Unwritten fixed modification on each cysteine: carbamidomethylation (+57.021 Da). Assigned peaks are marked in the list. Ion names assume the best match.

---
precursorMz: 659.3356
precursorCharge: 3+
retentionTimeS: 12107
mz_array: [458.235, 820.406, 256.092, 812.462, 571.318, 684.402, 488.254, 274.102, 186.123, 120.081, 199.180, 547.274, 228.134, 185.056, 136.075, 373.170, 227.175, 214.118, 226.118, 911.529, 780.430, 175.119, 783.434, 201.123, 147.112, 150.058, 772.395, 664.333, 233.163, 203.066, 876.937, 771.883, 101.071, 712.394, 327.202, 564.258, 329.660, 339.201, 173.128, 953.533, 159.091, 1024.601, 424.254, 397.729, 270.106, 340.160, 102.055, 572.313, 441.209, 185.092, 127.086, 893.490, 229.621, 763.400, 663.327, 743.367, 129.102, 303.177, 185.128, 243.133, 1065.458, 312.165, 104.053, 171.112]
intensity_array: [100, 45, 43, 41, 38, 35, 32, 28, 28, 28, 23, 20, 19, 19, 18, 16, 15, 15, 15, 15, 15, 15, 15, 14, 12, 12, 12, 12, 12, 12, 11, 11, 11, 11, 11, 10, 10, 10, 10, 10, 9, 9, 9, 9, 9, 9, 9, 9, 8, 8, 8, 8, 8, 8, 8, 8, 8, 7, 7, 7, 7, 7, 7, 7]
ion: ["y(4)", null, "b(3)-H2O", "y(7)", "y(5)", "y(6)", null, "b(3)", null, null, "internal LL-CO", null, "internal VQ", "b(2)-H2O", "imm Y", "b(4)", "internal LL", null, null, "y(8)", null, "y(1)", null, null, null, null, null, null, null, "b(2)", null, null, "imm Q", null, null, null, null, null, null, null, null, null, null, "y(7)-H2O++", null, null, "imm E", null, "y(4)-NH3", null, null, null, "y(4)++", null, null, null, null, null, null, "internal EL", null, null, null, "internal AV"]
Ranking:
- DSAVASEYELVQLLPGER (0.99)
Elemental formula: C86H138N22O31
Protein match: Ral guanine nucleotide dissociation stimulator-like 2 (RGL2, O15211)
Observed mass: 1974.985 Da

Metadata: Taxonomy: Homo sapiens. Recorded for this sample: material: colorectal tissue, microdissected cells (FFPE); clinical group: adenoma. Protein cleavage by trypsin. Frag. method: HCD.